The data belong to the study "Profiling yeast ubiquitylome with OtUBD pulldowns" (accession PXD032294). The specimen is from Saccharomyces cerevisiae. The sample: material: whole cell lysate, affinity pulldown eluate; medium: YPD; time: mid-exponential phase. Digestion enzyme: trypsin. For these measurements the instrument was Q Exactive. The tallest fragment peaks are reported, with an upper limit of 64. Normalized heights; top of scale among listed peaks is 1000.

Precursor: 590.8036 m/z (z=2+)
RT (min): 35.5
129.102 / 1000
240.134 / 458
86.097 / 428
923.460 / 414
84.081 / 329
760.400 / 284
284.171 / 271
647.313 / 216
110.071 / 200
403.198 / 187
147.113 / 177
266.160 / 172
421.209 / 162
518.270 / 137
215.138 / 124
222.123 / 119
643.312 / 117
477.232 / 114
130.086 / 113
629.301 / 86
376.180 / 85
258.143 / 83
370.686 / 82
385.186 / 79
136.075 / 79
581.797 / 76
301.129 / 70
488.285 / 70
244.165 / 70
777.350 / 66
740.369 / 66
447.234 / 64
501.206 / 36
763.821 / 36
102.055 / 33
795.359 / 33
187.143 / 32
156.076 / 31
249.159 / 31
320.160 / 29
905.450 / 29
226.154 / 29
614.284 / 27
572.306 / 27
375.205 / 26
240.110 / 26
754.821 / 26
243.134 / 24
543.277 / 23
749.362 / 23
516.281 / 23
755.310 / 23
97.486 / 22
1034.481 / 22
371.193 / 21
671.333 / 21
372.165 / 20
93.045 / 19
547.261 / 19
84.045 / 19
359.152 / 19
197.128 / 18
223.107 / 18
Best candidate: EKYIEAYHK [0.99]
Modifications: none | Chemical formula: C55H81N13O16 | Theoretical neutral mass: 1179.5924 Da | Error: +0.2 ppm | Cleavages seen: 7 of 8 | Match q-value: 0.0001 | Precursor neutral mass: 1179.593 Da
Assignments:
129.102 / 1000 = y1-H2O
240.134 / 458 = b2-H2O
86.097 / 428 = imm. L/I
923.460 / 414 = y7
84.081 / 329 = imm. K-NH3
760.400 / 284 = y6
284.171 / 271 = y2
647.313 / 216 = y5
110.071 / 200 = imm. H
403.198 / 187 = b3-H2O
147.113 / 177 = y1
266.160 / 172 = y2-H2O
421.209 / 162 = b3
518.270 / 137 = y4
215.138 / 124 = internal IE-CO
222.123 / 119 = ?
643.312 / 117 = ?
477.232 / 114 = internal YIEA
130.086 / 113 = y1-NH3
629.301 / 86 = y5-H2O
376.180 / 85 = ?
258.143 / 83 = b2
370.686 / 82 = ?
385.186 / 79 = ?
136.075 / 79 = imm. Y
581.797 / 76 = prec-H2O++
301.129 / 70 = internal YH
488.285 / 70 = ?
244.165 / 70 = ?
777.350 / 66 = ?
740.369 / 66 = ?
447.234 / 64 = y3
501.206 / 36 = internal EAYH
763.821 / 36 = ?
102.055 / 33 = a1
795.359 / 33 = ?
187.143 / 32 = ?
156.076 / 31 = ?
249.159 / 31 = ?
320.160 / 29 = ?
905.450 / 29 = y7-H2O
226.154 / 29 = ?
614.284 / 27 = ?
572.306 / 27 = ?
375.205 / 26 = ?
240.110 / 26 = ?
754.821 / 26 = ?
243.134 / 24 = internal IE
543.277 / 23 = ?
749.362 / 23 = ?
516.281 / 23 = b4-H2O
755.310 / 23 = ?
97.486 / 22 = ?
1034.481 / 22 = b8
371.193 / 21 = ?
671.333 / 21 = ?
372.165 / 20 = internal AYH
93.045 / 19 = ?
547.261 / 19 = ?
84.045 / 19 = imm. E-H2O
359.152 / 19 = ?
197.128 / 18 = ?
223.107 / 18 = ?